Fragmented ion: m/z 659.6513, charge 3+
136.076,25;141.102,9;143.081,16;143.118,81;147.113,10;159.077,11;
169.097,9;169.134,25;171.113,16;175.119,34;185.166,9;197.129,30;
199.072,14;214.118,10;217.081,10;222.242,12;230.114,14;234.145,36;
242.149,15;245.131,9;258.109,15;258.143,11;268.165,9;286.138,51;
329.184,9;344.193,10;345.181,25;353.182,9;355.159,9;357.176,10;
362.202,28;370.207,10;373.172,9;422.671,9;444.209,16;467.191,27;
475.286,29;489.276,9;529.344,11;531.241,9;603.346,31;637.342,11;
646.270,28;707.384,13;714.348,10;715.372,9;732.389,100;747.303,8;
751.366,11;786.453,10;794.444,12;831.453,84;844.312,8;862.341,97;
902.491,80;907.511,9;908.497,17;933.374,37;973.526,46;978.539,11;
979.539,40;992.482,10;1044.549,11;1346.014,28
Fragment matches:
y6	732.39
b8	862.34
y7	831.45
a1	143.12
y8	902.49
b2	286.14
y9	973.53
b9	933.37
y2	234.15
y5	603.35
y4	475.29
y3	362.20
b6	646.27
a3	345.18
b4	444.21
b1	171.11
internal AA	143.08
internal EQ	258.11
internal QL	242.15
internal EQ-CO	230.11
internal DT-H2O	199.07
internal SA	159.08
a2	258.14
y1	147.11
internal DT	217.08
internal QLQ	370.21
internal VEQ	357.18
internal AAA	214.12
y3-H2O	344.19
b5	531.24
b3	373.17
b3-H2O	355.16
internal LQS	329.18
Top candidate: [Carbamidomethyl]-IDSASDTDAAAAVEQLQSK
Certainty: strong, 90%
Other possibilities: none in contention
PTMs: carbamidomethylation on the N-terminus | Mass error: -0.7 ppm | Share of listed intensity explained: 68% | Bond coverage: 17 of 18 | From protein: Aflatoxin biosynthesis ketoreductase nor-1 (BJF96_g7638, A0AA44WDZ8) | Location: 61-79 | Species: Verticillium dahliae | Neutral mass: 1975.932 Da

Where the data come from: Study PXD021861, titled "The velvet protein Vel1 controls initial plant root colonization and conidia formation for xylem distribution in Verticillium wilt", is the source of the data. The sample originates from Verticillium dahliae JR2. Sample conditions: strain: JR2; material: mycelium; medium: potato dextrose medium; time: 72 h growth; extract: GFP-Trap affinity pull-down. The enzyme used for digestion was trypsin. Acquired on Q Exactive HF. Processing: isotope clusters collapsed and converted to charge 1; other peaks left as measured.